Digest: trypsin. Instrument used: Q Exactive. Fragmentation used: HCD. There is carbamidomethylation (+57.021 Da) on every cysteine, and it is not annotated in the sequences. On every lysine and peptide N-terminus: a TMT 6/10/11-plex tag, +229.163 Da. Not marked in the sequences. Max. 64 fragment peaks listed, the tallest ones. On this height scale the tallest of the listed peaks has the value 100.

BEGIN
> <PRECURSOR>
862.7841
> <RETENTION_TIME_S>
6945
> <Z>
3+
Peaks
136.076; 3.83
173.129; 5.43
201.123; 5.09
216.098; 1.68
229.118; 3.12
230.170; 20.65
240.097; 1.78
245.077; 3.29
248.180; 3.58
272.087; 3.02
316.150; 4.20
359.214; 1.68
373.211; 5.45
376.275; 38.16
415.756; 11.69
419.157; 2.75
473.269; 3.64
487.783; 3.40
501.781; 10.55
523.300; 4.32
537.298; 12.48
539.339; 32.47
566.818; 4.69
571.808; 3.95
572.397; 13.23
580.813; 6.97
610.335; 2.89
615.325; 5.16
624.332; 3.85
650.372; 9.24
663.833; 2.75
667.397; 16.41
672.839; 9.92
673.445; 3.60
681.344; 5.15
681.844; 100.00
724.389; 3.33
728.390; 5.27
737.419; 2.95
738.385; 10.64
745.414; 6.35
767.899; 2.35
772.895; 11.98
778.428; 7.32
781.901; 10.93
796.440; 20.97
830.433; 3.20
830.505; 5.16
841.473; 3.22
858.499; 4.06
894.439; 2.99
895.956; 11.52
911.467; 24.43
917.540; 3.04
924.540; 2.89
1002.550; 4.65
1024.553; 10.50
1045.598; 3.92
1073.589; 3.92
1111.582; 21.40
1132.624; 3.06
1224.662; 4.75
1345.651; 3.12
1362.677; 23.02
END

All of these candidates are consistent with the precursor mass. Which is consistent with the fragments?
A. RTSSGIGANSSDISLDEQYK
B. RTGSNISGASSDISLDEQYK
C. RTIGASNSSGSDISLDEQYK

RTGSNISGASSDISLDEQYK, listed as B. Ion types: b and y; matched: 17 for A, 23 for B and 15 for C.

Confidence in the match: firm, 99%
Peak labels: 136.076 imm(Y), 173.129 IS-CO internal, 201.123 IS internal, 216.098 SGA internal, 229.118 DI internal, 230.170 tag ion, 245.077 DE internal, 316.150 SDI internal, 373.211 b5++, 376.275 y1, 473.269 b7++, 501.781 b8++, 537.298 b9++, 539.339 y2, 571.808 b10-H2O++, 580.813 b10++, 615.325 b11-H2O++, 624.332 b11++, 650.372 y3-NH3, 667.397 y3, 672.839 b12-H2O++, 681.844 b12++, 728.390 b5-NH3, 738.385 b13++, 745.414 b5, 772.895 b14-H2O++, 778.428 y4-H2O, 781.901 b14++, 796.440 y4, 830.505 a6, 841.473 b6-NH3, 858.499 b6, 894.439 y5-NH3, 895.956 b16++, 911.467 y5, 1002.550 b8, 1024.553 y6, 1045.598 a9, 1073.589 b9, 1111.582 y7, 1224.662 y8, 1345.651 b12-NH3, 1362.677 b12